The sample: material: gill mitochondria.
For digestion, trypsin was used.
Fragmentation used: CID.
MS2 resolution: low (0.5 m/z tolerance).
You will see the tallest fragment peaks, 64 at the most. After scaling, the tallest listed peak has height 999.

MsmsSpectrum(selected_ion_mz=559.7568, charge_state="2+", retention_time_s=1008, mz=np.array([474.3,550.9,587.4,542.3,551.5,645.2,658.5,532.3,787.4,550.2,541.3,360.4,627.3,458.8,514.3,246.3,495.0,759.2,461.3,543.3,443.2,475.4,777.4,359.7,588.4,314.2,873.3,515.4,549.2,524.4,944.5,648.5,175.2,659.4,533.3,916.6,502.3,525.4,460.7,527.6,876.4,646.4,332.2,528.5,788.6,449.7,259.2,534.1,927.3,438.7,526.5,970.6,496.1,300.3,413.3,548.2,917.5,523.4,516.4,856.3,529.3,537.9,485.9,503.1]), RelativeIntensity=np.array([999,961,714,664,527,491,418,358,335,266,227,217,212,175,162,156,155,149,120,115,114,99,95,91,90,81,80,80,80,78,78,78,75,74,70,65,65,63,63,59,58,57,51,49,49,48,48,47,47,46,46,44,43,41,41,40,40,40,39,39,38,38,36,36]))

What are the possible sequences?
DSEEALNNAR (confidence 0.99)

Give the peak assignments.
y2 = 246.3, y3 = 360.4, y4 = 474.3, y5 = 587.4, y6 = 658.5, y7 = 787.4, y8 2+ = 458.8, b3 = 332.2, b4 = 461.3, b5 = 532.3, b6 = 645.2, b7 = 759.2, b8 = 873.3, b9 = 944.5, b3-H2O = 314.2, b4-H2O = 443.2, b5-H2O = 514.3, b6-H2O = 627.3, b8-NH3 = 856.3, b9-NH3 = 927.3, prec-H2O 2+ = 550.9, y4 M+1 = 475.4, b5 M+1 = 533.3, y5 M+1 = 588.4, b6 M+1 = 646.4, y6 M+1 = 659.4, y7 M+1 = 788.6

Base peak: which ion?
m/z 474.3 is y4: the last 4 residues (NNAR), charge 1+.

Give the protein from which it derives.
AAA+ ATPase domain-containing protein (A0A8W8J9Y7), residues 1811 to 1820; it is shared, with other genes numbering 1.